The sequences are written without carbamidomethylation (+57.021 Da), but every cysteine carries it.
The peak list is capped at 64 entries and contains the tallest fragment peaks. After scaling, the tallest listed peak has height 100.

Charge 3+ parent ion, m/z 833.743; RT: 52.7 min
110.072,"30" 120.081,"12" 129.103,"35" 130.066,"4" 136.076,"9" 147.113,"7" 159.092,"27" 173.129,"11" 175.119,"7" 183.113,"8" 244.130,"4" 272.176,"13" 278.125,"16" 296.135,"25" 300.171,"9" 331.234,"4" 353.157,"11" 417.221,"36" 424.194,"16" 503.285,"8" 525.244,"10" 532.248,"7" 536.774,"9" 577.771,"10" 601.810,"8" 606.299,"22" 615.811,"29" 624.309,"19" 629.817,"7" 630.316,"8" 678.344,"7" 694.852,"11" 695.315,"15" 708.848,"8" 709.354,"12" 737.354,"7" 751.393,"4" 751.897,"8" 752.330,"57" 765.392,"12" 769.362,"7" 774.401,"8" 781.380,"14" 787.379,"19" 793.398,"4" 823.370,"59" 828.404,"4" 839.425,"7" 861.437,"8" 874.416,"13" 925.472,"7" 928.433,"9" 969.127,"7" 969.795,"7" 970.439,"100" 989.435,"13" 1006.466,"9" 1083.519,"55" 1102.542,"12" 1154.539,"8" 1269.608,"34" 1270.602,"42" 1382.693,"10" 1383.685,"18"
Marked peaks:
mz,ion
175.119,y1 +R
417.221,y4 +GNA
532.248,y5 +D
695.315,y6 +Y
752.330,y7 +G
823.370,y8 +A
970.439,y9 +F
1083.519,y10 +I
1269.608,y11 +W
1382.693,y12 +L
1102.542,y20++
296.135,b3 +SAH
353.157,b4 +G
424.194,b5 +A
525.244,b6 +T
624.309,b7 +V
787.379,b8 +Y
874.416,b9 +S
989.435,b10 +D
615.811,b12++ +KL
708.848,b13++ +W
765.392,b14++ +I
278.125,b3-H2O
606.299,b7-H2O
769.362,b8-H2O
1154.539,b22-NH3++
244.130,internal DK
272.176,internal LW-CO
300.171,internal LW
110.072,H immonium
120.081,F immonium
136.076,Y immonium
159.092,W immonium
709.354,b13++ isotope
1270.602,y11 isotope
Best match: SAHGATVYSDKLWIFAGYDGNAR, very strong
Calculated mass: 2498.1979 Da | Explained intensity: 75% | Protein: Leucine-zipper-like transcriptional regulator 1 (LZTR1, Q8N653) | Neutral mass: 2498.207 Da | Stretches of unproven order: S1-H3, G20-A22

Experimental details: Material from Homo sapiens was analysed. Digestion enzyme: trypsin. The fragmentation method was HCD.